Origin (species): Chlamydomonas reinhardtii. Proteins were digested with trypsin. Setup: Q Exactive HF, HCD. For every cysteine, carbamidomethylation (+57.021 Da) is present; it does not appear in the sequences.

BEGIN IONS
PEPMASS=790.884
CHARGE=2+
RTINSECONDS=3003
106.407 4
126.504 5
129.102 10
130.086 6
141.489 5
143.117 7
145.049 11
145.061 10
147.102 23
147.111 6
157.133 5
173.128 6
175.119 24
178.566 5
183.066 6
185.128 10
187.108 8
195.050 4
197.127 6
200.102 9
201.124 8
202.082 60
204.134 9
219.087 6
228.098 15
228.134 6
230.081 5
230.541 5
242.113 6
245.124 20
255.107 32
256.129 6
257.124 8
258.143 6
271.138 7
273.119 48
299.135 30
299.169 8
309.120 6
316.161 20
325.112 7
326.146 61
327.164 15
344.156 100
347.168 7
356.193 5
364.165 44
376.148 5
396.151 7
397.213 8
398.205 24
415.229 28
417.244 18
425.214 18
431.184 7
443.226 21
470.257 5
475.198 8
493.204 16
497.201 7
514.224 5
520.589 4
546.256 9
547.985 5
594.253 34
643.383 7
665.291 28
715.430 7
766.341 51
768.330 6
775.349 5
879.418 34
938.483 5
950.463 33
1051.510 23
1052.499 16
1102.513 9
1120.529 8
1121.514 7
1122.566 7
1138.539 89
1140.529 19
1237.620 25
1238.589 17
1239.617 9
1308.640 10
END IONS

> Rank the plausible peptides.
{"SGGAAVSTALTATECGK": "very high"}

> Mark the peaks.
{"y(1)-H2O": 129.102, "y(1)-NH3": 130.086, "b(2)": 145.061, "y(1)": 147.111, "internal AL-CO": 157.133, "internal AL": 185.128, "y(2)-NH3": 187.108, "internal GAA": 200.102, "b(3)": 202.082, "y(2)": 204.134, "a(4)": 245.124, "b(4)-H2O": 255.107, "internal GGAA": 257.124, "internal AVS": 258.143, "b(4)": 273.119, "internal GAAV": 299.169, "a(5)": 316.161, "b(5)-H2O": 326.146, "b(5)": 344.156, "y(3)": 364.165, "a(6)": 415.229, "b(6)-H2O": 425.214, "b(6)": 443.226, "y(4)-H2O": 475.198, "y(4)": 493.204, "y(5)": 594.253, "y(6)": 665.291, "y(7)": 766.341, "y(8)": 879.418, "y(9)": 950.463, "y(10)": 1051.510, "y(11)-H2O": 1120.529, "y(11)-NH3": 1121.514, "y(11)": 1138.539, "y(12)": 1237.620, "y(13)": 1308.640}

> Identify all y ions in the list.
y1, y2, y3, y4, y5, y6, y7, y8, y9, y10, y11, y12 and y13.

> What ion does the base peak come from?
The annotation at m/z 344.156 is b(5), which stands for the first 5 residues (SGGAA), charge 1+.